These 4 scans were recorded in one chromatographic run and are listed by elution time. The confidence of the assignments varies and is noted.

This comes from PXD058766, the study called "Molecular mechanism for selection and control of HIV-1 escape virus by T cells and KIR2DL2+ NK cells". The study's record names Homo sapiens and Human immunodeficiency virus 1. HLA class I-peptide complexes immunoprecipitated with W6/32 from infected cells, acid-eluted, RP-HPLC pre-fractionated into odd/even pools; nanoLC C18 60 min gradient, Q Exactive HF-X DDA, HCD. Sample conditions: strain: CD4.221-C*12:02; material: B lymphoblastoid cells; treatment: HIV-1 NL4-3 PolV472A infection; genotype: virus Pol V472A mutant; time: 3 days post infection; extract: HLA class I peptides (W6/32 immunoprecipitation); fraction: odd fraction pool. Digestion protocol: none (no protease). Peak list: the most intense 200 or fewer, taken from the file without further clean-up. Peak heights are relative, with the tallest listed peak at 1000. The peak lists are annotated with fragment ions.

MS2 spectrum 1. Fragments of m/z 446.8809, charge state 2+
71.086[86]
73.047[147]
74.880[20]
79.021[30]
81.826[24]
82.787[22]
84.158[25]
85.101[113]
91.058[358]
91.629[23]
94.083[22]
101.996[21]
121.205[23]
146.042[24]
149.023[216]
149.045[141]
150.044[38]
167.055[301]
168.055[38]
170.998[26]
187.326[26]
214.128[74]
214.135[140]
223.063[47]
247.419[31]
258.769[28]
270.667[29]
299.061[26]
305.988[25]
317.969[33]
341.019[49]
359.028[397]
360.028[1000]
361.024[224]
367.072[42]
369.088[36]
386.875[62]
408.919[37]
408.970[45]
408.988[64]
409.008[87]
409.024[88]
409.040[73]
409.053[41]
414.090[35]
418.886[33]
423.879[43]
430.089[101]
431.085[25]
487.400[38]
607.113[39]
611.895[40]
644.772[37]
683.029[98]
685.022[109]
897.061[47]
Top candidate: none found
Observed mass: 891.747 Da

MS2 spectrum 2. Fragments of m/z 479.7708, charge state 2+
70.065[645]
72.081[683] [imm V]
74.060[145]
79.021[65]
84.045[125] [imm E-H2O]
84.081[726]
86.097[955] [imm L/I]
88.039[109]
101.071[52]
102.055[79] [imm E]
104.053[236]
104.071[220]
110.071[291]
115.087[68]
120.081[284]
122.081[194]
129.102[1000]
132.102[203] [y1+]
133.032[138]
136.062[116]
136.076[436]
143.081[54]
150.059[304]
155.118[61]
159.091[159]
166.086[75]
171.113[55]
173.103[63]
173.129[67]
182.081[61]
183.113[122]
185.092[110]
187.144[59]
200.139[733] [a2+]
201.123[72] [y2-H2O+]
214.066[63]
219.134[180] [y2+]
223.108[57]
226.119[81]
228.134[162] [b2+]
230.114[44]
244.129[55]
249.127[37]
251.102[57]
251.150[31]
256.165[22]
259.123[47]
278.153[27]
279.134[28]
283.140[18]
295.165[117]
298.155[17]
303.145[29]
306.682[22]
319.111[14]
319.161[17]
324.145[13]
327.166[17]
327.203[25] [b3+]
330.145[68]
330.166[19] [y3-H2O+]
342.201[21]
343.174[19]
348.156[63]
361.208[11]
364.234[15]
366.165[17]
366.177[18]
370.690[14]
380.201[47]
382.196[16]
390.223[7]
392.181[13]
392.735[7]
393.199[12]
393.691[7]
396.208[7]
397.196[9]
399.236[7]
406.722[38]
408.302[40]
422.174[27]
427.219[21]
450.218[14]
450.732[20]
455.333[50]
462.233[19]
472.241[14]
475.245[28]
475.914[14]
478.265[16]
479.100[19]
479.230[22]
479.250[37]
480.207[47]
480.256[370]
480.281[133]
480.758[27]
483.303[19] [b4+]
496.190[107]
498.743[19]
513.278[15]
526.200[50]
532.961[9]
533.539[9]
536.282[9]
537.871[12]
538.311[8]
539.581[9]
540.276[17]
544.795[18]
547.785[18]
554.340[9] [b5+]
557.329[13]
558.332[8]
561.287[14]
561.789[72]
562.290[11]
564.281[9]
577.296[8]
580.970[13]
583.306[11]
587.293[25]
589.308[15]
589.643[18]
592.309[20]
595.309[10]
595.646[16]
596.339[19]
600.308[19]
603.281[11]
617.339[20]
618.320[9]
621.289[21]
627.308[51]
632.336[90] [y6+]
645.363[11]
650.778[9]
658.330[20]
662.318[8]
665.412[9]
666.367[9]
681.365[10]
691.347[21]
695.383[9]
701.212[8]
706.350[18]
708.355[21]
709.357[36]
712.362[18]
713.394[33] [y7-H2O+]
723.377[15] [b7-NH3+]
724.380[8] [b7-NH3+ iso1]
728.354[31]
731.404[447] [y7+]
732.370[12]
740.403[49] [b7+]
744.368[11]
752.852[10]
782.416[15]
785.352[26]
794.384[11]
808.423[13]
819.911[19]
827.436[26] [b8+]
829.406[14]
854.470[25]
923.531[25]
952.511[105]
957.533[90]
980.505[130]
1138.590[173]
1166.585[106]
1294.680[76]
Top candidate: NIVRAGESL
Confidence: moderate, 75%
Observed mass: 957.527 Da
Another precursor seems to contribute: PTLDHHWHLWKKTYG/4 at m/z 480.50, with 427.219 (b4+), 564.281 (b5+), 596.339 (y5+), 782.416 (y6+)

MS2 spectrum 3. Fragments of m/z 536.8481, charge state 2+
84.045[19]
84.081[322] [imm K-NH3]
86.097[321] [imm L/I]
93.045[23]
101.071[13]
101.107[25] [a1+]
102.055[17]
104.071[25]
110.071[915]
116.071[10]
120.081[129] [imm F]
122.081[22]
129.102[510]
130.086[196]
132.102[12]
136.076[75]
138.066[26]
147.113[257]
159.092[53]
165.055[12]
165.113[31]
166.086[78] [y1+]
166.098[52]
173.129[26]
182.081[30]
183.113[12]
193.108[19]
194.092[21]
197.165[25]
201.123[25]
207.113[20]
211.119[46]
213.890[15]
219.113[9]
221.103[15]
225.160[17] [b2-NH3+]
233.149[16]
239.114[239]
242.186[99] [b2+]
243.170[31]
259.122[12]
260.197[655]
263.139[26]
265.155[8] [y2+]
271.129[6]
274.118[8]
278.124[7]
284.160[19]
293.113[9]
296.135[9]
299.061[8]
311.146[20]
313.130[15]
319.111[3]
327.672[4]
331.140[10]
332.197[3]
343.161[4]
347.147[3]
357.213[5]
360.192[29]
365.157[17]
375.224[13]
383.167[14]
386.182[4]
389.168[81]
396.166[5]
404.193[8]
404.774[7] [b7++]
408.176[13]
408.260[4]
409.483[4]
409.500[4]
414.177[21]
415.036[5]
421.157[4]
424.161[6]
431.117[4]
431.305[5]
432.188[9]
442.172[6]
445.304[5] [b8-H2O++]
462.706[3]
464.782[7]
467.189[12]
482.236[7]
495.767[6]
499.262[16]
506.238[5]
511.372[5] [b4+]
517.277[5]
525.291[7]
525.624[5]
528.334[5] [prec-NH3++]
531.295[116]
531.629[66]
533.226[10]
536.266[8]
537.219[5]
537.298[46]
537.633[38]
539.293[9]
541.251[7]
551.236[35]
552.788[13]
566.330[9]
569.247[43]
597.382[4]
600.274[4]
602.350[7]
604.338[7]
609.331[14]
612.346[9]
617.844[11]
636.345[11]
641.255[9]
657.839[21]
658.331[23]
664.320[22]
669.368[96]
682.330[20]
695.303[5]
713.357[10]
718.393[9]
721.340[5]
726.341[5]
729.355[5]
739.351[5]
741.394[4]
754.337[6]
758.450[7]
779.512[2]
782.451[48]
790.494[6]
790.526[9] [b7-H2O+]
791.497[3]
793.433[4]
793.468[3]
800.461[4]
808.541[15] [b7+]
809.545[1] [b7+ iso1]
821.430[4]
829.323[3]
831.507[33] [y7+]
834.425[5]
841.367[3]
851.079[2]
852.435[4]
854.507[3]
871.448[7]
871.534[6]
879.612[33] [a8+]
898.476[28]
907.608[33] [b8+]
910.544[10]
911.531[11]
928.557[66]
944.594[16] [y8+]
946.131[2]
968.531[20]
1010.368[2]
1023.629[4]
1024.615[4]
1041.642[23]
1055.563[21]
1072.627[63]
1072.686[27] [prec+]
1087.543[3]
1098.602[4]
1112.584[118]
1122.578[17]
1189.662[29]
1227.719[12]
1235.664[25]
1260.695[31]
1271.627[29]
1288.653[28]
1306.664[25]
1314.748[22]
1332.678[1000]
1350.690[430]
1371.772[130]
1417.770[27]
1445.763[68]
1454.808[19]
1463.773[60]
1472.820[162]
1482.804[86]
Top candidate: KIIRPLSVF
Confidence: weak, 40%
Observed mass: 1071.682 Da
Another precursor seems to contribute: HTGSWIGLRNLDLK/3 at m/z 537.30, with 147.113 (y1+), 239.114 (b2+), 260.197 (y2+), 296.135 (b3+), 375.224 (y3+), 383.167 (b4+), 569.247 (b5+), 602.350 (y5+), 682.330 (b6+), 739.351 (b7+), 758.450 (y6+), 852.435 (b8+), 871.534 (y7+), 928.557 (y8+), 1041.642 (y9+), 1122.578 (b10+), 1227.719 (y10+), 1235.664 (b11+), 1314.748 (y11+), 1350.690 (b12+), 1371.772 (y12+), 1463.773 (b13+), 1472.820 (y13+)

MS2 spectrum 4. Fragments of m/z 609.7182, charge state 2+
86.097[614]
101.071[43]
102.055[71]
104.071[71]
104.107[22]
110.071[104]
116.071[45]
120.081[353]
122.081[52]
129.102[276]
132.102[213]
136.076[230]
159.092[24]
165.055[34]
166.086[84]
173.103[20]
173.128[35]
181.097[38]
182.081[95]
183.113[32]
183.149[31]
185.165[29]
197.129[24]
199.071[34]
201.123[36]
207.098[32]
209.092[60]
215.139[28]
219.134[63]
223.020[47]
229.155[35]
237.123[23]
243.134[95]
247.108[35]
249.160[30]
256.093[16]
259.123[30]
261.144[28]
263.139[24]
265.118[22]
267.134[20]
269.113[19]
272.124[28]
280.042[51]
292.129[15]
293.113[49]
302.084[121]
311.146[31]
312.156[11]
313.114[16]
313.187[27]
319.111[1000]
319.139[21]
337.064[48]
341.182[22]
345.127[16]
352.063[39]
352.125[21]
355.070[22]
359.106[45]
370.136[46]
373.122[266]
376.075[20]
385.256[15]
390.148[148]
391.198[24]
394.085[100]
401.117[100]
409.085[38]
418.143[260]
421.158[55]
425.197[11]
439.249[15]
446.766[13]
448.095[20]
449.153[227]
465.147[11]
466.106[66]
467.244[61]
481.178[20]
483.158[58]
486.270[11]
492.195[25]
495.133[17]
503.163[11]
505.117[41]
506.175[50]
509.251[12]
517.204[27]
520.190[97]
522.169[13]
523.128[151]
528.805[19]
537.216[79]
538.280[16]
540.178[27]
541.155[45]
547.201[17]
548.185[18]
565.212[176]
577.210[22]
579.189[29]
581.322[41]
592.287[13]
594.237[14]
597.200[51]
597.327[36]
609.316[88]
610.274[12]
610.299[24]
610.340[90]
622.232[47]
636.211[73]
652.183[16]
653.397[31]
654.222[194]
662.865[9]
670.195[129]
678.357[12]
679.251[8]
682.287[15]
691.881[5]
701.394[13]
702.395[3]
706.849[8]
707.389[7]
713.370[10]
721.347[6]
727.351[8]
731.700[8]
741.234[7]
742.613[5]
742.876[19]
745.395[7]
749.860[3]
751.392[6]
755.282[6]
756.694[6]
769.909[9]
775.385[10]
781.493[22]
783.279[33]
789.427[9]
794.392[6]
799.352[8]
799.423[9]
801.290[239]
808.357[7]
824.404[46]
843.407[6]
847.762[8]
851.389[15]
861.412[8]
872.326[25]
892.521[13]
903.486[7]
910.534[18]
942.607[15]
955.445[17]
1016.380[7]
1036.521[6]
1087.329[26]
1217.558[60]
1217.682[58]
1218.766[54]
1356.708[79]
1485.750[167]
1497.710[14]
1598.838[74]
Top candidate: none found
Observed mass: 1217.422 Da